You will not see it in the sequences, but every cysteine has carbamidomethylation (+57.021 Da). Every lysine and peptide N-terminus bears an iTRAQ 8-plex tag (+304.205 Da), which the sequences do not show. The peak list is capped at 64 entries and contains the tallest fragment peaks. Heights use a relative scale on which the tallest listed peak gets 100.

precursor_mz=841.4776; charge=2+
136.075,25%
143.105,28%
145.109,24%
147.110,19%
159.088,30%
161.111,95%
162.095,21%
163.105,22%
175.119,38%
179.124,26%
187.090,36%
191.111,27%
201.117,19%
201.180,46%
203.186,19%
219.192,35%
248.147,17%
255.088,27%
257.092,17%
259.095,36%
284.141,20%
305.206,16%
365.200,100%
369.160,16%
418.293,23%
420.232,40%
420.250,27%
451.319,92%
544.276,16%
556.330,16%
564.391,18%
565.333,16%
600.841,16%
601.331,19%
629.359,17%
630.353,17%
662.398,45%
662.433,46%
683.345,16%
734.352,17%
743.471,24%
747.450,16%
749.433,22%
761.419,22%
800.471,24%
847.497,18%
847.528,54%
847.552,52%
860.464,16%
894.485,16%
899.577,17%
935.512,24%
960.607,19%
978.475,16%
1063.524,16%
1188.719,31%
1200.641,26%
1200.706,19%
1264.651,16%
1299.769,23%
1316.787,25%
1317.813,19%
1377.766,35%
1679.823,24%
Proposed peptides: {"LTLDFLGVGGMVR": "good"}
Mods: only the fixed ones | Chemical formula: C69[13C]7H128N19[15N]O20S | Calculated monoisotopic mass: 1680.9540 Da | Bond coverage: 3 of 12 | Measured neutral mass: 1680.941 Da | Order not fixed by the main ion series: T2-D4, F5-V12
Fragment ions: y1 175.119, y9 935.512, y12 1264.651, b1 418.293, b4 747.450

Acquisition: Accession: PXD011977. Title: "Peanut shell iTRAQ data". The sample under study is from Arachis hypogaea. Sample conditions: run type: fraction series; material: shell; extract: high-pH reversed-phase peptide fraction; itraq channels: mixed treatment conditions. Protein digestion was performed with trypsin. Instrument = TripleTOF 5600.